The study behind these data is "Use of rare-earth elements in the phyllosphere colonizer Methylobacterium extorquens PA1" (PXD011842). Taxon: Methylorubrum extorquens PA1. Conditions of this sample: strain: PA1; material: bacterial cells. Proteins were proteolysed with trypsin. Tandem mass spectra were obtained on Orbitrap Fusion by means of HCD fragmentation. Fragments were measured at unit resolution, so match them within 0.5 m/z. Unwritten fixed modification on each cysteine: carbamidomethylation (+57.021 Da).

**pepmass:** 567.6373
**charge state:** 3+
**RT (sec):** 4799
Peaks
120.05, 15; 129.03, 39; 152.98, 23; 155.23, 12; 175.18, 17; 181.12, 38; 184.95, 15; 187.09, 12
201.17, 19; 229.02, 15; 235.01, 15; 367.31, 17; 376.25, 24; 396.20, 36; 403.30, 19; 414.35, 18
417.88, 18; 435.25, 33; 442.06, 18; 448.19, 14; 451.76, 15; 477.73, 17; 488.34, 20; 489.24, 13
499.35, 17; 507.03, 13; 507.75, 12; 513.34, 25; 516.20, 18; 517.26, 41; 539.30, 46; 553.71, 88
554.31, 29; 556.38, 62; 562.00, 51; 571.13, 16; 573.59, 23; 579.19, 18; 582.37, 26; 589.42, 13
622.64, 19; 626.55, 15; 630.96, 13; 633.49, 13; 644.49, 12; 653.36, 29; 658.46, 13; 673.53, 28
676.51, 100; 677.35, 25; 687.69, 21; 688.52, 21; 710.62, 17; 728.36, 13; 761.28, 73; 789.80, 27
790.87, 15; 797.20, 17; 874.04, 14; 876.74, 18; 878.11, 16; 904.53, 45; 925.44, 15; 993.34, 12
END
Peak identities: 175.18 = y1 +R; 589.42 = y5; 676.51 = y6 +S; 904.53 = y8 +DL; 517.26 = y9^2 +K; 573.59 = y10^2 +L; 630.96 = y11^2 +D; 687.69 = y12^2 +L; 761.28 = y13^2 +F; 181.12 = b1 +(+43.01)-H; 556.38 = b4 +FLD; 513.34 = b8^2; 658.46 = y6-18; 562.00 = prec-18^3; 120.05 = Imm-F; 677.35 = y6+i
Sequences that fit:
- (+43.01)-HFLDLKDLSAETLR (confidence 90%)
PTMs: carbamylation on the N-terminus
Elemental formula: C75H121N21O24
Share of listed intensity explained: 37%
Bond coverage: 9 of 13
Measured neutral mass: 1699.890 Da